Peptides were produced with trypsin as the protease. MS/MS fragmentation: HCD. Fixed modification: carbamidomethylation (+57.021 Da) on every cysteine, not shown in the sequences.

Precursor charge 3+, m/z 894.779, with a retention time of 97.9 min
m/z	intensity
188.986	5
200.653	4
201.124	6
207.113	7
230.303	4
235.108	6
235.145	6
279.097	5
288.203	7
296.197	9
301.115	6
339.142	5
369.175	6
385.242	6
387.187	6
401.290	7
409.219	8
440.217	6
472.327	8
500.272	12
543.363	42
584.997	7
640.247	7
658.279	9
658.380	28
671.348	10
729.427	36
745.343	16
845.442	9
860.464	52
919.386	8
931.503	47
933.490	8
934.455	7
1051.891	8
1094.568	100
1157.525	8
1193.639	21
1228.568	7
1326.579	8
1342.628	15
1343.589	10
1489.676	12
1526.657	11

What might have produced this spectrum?
LSLADAGDGLEDANFVYAMADAAILR
How sure: firm, 99%

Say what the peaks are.
y10 at 1094.57, y8 at 860.46, y9 at 931.50, y5 at 543.36, y7 at 729.43, y6 at 658.38, y11 at 1193.64, b14 at 1342.63, b15 at 1489.68, b5 at 500.27, b3-H2O at 296.20, y4 at 472.33, b12 at 1157.53, int(YA-CO) at 207.11, y2 at 288.20, y3 at 401.29, b13 at 1228.57, int(SLAD) at 387.19, b2 at 201.12, b4 at 385.24, int(DAN) at 301.12, int(YA) at 235.11

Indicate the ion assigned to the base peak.
The peak at m/z 1094.568 is assigned to y10, which represents the last 10 residues (YAMADAAILR), charge 1+.

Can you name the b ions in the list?
b2, b4, b5, b12, b13, b14 and b15.

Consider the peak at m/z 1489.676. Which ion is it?
m/z 1489.676 is due to b15, that is, the first 15 residues (LSLADAGDGLEDANF), charge 1+.

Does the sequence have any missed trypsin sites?
No.